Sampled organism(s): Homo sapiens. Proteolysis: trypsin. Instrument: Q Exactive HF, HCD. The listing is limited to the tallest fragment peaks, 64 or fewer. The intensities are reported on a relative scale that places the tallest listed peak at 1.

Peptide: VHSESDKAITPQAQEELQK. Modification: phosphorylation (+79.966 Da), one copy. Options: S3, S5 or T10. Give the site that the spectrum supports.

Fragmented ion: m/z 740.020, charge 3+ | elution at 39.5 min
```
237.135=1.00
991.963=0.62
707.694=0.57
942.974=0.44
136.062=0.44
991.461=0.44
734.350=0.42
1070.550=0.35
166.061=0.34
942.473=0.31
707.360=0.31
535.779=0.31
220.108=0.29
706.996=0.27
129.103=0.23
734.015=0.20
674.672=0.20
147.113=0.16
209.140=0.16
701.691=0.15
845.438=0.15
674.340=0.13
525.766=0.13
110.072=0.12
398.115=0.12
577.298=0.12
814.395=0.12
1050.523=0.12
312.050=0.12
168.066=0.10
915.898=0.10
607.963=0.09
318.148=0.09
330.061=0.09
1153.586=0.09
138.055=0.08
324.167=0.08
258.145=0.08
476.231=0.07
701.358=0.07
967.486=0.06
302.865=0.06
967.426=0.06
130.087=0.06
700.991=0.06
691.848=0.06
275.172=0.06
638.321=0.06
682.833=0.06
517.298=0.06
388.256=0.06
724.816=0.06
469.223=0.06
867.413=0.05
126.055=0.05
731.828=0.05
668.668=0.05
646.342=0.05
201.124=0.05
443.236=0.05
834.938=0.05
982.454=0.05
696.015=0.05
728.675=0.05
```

Localization to T10 is in line with y11++ at 682.833 and b9 at 967.486; localization to S5 is not. What is seen for b3 at 324.167, y11++ at 682.833 and b9 at 967.486 fits T10 and does not fit S3. Localized to T10: VHSESDKAIT(ph)PQAQEELQK.

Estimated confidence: confident, 99%
Marked peaks: 110.072 [imm H], 129.103 [y1-H2O], 130.087 [y1-NH3], 147.113 [y1], 209.140 [a2], 237.135 [b2], 258.145 [y2-NH3], 275.172 [y2], 324.167 [b3], 388.256 [y3], 517.298 [y4], 525.766 [b10-H3PO4++], 535.779 [y9++], 577.298 [y10-H3PO4++], 638.321 [b12-H3PO4++], 646.342 [y5], 682.833 [y11++], 706.996 [y18+++], 707.360 [precursor-H3PO4+++], 707.694 [precursor-H3PO4+++ 13C], 734.015 [precursor-H2O+++], 734.350 [precursor-NH3+++], 845.438 [y7], 915.898 [b16++], 942.473 [y17-H3PO4++], 942.974 [y17-H3PO4++ 13C], 967.486 [b9], 982.454 [y17-H2O++], 991.461 [y17++], 991.963 [y17++ 13C], 1050.523 [b10-H3PO4], 1070.550 [y9], 1153.586 [y10-H3PO4]